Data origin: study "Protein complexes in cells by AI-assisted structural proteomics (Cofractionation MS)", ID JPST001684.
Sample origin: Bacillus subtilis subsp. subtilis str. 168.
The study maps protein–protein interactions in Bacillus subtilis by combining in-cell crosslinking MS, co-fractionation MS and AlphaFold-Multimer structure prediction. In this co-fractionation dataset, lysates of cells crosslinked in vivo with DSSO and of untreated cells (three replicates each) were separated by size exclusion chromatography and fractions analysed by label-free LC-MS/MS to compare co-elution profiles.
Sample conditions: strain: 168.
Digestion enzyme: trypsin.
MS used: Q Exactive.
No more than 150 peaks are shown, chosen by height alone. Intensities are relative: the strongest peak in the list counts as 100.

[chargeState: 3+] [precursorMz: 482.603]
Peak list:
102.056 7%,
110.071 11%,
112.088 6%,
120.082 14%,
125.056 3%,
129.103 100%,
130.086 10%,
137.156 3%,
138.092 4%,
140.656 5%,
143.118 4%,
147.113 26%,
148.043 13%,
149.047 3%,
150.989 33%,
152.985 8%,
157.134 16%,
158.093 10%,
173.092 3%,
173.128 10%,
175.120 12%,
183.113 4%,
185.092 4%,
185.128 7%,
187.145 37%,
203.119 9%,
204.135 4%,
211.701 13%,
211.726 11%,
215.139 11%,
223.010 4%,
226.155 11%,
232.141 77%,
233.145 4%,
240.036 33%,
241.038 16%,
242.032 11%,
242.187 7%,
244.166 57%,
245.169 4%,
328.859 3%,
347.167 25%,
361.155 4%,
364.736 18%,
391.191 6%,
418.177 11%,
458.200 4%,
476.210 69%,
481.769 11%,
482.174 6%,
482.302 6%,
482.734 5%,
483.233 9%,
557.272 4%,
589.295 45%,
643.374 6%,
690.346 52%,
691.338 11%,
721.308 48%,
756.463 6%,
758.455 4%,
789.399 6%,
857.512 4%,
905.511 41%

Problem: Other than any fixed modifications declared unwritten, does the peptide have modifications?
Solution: Negative.

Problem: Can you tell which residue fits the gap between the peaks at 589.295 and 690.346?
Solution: With a residue mass of 101.048, threonine (T) matches the gap of 101.051.

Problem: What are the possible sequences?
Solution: IKKGETVTLEDGR (confident, 98%)

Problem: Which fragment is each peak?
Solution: 102.056 [immonium E]; 112.088 [immonium R-NH3]; 158.093 [y1-NH3]; 175.120 [y1]; 232.141 [y2]; 233.145 [y2 M+1]; 242.187 [b2]; 347.167 [y3]; 458.200 [y4-H2O]; 476.210 [y4]; 589.295 [y5]; 690.346 [y6]; 756.463 [b7]; 857.512 [b8]

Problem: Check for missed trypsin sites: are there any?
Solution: The count is 2, after K2 and K3.

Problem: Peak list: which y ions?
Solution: y1, y2, y3, y4, y5 and y6.

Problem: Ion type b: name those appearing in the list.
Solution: b2, b7 and b8.